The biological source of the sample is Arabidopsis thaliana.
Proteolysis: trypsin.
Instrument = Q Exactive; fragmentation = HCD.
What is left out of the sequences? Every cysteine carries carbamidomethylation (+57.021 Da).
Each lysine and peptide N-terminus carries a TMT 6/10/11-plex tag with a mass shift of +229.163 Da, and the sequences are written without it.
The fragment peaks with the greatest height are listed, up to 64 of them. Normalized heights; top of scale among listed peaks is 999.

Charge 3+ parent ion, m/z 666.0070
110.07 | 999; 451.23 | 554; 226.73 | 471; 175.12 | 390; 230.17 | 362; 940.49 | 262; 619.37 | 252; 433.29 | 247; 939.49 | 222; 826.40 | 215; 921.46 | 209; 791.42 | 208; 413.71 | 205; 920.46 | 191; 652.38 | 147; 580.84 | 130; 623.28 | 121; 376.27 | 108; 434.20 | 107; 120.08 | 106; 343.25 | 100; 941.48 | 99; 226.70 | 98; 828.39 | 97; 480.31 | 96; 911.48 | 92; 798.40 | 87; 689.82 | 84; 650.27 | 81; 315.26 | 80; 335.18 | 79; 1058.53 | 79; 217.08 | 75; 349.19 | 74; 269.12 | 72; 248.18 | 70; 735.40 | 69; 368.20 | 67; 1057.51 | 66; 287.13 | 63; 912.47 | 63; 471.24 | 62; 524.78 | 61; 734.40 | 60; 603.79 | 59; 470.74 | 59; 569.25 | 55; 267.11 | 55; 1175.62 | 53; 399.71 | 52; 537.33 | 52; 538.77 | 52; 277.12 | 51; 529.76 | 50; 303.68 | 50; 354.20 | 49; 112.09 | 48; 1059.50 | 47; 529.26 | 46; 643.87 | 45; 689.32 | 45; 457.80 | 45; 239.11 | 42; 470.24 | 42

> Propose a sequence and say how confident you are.
IHGCELHEGDWGK
Assignment confidence: 0.99

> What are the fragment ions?
immonium H (110.07); intact tag (230.17); internal HE-CO (239.11); internal HE (267.11); a1 (315.26); b1 (343.25); b4++ (349.19); y1 (376.27); b5++ (413.71); y2 (433.29); b6++ (470.24); b2 (480.31); y7++ (529.26); b7-H2O++ (529.76); b3 (537.33); b7++ (538.77); y3 (619.37); b10++ (689.32); y4 (734.40); y5 (791.42); a5 (798.40); b5 (826.40); a6 (911.48); a6 13C (912.47); y6 (920.46); y6 13C (921.46); b6 (939.49); b6 13C (940.49); y7 (1057.51); b7-H2O (1058.53)

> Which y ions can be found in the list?
y1, y2, y3, y4, y5, y6 and y7.

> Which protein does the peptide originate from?
MLP-like protein 43 (MLP43, Q9SSK5), residues 43 to 55; the same sequence is also encoded elsewhere (other genes: 1).